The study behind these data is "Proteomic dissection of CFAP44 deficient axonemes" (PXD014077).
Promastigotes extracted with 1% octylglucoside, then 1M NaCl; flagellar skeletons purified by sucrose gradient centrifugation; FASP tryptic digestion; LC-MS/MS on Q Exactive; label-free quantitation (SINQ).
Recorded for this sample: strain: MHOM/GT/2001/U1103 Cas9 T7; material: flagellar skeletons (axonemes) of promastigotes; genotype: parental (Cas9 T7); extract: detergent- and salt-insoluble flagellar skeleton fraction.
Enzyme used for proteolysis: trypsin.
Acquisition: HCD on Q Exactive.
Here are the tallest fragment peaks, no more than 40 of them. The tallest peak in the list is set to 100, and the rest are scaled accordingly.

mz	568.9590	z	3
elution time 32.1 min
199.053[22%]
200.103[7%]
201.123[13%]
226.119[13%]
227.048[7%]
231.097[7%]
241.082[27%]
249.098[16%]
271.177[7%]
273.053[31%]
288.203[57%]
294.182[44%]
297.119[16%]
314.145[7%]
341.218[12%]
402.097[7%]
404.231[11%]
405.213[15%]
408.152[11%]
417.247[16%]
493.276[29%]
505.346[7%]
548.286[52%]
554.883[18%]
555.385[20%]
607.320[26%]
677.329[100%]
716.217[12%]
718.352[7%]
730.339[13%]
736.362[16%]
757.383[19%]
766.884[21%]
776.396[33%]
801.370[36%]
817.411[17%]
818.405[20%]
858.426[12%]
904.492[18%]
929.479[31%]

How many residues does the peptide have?
It has 14 residues.

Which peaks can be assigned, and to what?
231.097 is internal TE | 271.177 is y2-NH3 | 288.203 is y2 | 417.247 is y3 | 548.286 is y4 | 677.329 is y5 | 766.884 is y12^2 | 776.396 is y6 | 801.370 is b7 | 817.411 is y13^2 | 904.492 is y7 | 929.479 is b8

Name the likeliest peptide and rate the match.
ATEERVDKVEMELR
Confidence: 99%
Alternative assignments: none found

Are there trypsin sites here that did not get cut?
Count: 2. Location: after R5 and K8.

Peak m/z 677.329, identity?
It is y5 at m/z 677.329: the last 5 residues (EMELR), charge 1+.

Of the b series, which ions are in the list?
b7 and b8.

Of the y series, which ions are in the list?
y2, y3, y4, y5, y6, y7, y12 and y13.